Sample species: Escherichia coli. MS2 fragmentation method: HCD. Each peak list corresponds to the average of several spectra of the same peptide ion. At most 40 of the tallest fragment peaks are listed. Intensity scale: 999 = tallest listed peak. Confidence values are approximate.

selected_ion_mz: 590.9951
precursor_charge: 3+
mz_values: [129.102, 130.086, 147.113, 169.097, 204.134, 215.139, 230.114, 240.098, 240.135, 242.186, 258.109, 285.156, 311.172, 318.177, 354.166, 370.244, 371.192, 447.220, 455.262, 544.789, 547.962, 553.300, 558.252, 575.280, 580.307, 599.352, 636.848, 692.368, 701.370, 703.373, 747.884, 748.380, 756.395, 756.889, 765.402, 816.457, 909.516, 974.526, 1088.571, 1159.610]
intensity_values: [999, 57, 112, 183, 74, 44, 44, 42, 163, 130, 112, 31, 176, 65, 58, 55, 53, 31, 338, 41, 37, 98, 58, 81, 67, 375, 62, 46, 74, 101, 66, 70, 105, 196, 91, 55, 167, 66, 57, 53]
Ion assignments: y1-H2O 129.102 | y14-NH3^2+ 756.889 | b2 242.186 | y1 147.113 | y14-H2O^2+ 756.395 | y6 703.373 | y15^3+ 553.300 | y14^2+ 765.402 | y5 575.280 | y13^2+ 701.370 | y2 204.134 | y11^2+ 580.307 | y9 974.526 | y3 318.177 | y12^2+ 636.848 | y5-NH3 558.252 | y1-NH3 130.086 | y10 1088.571 | y7 816.457 | b3 370.244 | int(QEL) 371.192 | y11 1159.610 | y13-H2O^2+ 692.368 | y10^2+ 544.789 | y4 447.220
Suggested sequence: LKQELANGTLKQENGK 99%
Mods: none | Theoretical neutral mass: 1769.9636 Da | Explained intensity: 60% | Bonds covered: 14 of 15 | Order not fixed by the main ion series: G8-T9